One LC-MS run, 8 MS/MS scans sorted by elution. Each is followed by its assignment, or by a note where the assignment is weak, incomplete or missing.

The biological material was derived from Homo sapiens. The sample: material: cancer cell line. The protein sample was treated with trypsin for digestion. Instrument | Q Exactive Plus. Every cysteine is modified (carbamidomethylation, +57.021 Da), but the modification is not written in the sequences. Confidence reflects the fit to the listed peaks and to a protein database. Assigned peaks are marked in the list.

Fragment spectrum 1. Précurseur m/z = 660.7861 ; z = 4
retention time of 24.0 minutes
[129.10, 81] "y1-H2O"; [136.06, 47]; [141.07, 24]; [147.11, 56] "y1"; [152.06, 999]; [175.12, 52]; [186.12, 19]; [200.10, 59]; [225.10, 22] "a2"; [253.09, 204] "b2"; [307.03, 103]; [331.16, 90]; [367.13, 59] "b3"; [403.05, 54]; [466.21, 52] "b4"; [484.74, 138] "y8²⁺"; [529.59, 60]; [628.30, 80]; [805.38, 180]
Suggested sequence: DHNVGSPPKS[Phospho]PTHAS[Phospho]PQHTQTEK, 0.15; alternatively DHNVGS[Phospho]PPKSPTHAS[Phospho]PQHTQTEK, 0.15; alternatively DHNVGS[Phospho]PPKS[Phospho]PTHASPQHTQTEK, 0.15

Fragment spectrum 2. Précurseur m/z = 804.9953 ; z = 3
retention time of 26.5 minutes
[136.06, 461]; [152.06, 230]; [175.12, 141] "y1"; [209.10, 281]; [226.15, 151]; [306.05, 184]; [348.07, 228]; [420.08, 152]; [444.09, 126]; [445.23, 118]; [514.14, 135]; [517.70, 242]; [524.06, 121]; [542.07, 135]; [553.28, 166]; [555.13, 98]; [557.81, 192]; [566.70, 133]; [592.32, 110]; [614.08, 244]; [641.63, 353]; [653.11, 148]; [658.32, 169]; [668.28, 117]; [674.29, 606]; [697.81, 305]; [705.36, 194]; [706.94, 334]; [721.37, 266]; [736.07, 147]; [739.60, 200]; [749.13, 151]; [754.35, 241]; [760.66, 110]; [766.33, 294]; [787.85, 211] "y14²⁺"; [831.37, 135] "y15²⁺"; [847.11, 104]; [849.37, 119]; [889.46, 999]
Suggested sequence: EGES[Phospho]PTASPHSSATDDLHHSDR, 0.55

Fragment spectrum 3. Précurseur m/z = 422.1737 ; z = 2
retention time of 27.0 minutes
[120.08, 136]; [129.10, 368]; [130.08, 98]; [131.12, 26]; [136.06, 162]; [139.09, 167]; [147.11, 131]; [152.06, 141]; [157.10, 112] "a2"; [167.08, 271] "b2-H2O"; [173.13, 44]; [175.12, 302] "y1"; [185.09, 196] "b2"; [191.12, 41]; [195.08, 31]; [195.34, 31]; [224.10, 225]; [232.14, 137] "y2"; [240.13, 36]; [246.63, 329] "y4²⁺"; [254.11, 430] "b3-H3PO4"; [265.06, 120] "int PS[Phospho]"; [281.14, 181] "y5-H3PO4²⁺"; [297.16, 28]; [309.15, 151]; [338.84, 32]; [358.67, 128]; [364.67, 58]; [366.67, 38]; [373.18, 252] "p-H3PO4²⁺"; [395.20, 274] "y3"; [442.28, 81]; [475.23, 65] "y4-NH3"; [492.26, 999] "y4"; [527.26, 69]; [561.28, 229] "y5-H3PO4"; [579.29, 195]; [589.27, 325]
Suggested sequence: SPS[Phospho]PYGR, 0.50; alternatively S[Phospho]PSPYGR, 0.50

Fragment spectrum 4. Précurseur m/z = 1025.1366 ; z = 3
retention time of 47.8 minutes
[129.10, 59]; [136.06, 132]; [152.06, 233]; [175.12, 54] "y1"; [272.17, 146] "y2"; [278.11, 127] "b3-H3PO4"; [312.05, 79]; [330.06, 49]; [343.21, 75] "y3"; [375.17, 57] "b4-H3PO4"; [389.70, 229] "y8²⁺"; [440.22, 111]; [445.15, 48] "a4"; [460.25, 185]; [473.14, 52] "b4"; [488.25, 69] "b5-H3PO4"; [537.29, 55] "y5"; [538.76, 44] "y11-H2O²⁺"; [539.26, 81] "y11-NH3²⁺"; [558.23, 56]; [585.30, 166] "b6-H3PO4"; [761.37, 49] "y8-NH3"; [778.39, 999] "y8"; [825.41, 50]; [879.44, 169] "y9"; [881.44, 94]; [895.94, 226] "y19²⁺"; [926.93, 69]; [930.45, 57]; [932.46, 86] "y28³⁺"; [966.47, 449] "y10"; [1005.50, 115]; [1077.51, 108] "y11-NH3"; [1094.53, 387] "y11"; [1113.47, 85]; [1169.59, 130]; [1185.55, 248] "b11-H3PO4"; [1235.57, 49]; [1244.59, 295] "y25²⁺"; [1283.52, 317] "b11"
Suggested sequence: [Gln->pyro-Glu]-QS[Phospho]PPLPGREEEPGLGDSGIQSTPGSGHAPR, 0.90
Mods: cyclisation to pyroglutamate on the N-terminus and phosphorylation on S2

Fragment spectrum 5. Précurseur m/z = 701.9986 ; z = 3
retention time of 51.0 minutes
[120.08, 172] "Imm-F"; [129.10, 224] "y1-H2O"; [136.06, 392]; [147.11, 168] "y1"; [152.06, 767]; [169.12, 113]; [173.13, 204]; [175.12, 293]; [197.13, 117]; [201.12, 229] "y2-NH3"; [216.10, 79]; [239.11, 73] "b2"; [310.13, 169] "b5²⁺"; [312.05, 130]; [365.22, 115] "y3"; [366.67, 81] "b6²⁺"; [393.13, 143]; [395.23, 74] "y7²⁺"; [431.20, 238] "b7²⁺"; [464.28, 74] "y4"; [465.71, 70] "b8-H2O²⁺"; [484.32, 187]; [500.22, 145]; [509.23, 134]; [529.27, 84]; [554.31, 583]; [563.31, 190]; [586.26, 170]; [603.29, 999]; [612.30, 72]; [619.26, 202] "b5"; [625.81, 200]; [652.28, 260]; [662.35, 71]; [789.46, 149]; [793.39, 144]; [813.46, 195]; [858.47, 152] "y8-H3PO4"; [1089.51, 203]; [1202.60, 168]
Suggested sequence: THDHQLESSLS[Phospho]PVEVFAK, 0.65; alternatively THDHQLES[Phospho]SLSPVEVFAK, 0.25; alternatively THDHQLESS[Phospho]LSPVEVFAK, 0.10

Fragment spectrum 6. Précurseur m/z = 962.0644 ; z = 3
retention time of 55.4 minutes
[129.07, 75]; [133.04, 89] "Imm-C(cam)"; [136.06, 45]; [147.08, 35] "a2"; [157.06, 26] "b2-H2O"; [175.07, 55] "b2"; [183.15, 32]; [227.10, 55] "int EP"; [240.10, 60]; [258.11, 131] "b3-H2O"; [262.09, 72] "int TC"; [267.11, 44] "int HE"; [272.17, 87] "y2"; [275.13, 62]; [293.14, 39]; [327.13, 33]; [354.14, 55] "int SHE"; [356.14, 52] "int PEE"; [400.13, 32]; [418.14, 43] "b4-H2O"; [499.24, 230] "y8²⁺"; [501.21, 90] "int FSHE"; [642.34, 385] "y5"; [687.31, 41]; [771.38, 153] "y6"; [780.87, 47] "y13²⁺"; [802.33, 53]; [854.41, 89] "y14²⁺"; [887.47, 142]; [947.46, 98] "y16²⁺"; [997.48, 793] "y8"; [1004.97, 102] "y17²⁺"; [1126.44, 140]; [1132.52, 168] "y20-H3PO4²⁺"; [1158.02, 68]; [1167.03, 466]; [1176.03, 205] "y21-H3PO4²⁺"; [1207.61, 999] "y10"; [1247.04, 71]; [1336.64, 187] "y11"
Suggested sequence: SSTCSS[Phospho]GEDSVFSHEPLPEEPCLPR, 0.95
Mods: phosphorylation on S6

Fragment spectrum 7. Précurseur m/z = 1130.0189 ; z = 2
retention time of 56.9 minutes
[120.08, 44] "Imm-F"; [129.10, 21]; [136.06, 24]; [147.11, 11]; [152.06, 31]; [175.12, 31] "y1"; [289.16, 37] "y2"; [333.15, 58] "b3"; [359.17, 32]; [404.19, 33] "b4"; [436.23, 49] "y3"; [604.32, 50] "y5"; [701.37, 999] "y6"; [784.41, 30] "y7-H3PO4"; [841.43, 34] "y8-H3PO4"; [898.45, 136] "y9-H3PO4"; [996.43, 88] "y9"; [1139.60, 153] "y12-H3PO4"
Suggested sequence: FGQAATM[Oxidation]EGIGAIGGT[Phospho]PPAFNR, 0.99
Mods: oxidation on M7 and phosphorylation on T16

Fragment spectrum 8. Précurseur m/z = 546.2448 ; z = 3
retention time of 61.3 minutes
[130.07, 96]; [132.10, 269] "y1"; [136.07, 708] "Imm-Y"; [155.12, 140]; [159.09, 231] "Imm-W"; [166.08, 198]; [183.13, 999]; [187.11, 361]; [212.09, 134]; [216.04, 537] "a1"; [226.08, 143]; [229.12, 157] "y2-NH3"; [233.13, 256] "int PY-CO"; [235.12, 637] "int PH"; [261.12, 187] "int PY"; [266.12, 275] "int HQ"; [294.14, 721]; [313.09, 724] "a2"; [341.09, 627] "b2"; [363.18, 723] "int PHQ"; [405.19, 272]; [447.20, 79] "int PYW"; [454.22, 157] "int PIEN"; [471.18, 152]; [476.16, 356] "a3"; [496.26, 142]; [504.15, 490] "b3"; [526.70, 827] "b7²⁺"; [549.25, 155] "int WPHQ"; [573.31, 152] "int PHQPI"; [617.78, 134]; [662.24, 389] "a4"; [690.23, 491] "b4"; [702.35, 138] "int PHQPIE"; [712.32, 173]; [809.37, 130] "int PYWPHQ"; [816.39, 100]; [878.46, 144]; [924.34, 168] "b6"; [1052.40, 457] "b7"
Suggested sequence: Y[Phospho]PYWPHQPIENL, 0.85; alternatively YPY[Phospho]WPHQPIENL, 0.10
Mods: phosphorylation on Y1